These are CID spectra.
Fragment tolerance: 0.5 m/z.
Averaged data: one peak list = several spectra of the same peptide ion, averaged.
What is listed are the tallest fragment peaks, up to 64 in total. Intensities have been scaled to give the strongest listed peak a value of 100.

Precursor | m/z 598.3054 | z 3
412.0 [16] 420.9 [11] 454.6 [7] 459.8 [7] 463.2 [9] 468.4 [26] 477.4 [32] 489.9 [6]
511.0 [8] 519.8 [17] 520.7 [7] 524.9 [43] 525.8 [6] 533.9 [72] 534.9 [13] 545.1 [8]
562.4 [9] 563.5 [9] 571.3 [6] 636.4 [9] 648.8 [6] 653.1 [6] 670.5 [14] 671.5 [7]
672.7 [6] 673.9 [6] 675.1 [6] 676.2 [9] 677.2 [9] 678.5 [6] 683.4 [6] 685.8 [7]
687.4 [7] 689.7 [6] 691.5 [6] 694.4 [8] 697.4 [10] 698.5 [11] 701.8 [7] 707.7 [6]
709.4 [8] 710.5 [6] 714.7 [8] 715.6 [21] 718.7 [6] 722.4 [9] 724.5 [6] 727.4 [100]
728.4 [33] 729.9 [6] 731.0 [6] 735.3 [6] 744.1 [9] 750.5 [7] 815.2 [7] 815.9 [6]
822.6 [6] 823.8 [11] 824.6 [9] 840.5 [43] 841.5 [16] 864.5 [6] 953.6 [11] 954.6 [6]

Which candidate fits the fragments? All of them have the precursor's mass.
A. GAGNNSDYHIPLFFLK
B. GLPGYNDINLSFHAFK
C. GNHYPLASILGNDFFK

C (GNHYPLASILGNDFFK). Ion types: b and y; matched: 2 for A, 5 for B and 12 for C.

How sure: 99%
Assignments:
  670.5 y5
  727.4 y6
  533.9 b10++
  562.4 b11++
  750.5 b14++
  709.4 y6-H2O
  524.9 b10-H2O++
  420.9 b8++ or y7++
  468.4 b9-H2O++ or y8-H2O++
  477.4 y8++ or b9++
  840.5 y7 or b8
  953.6 y8 or b9
  671.5 y5 13C
  728.4 y6 13C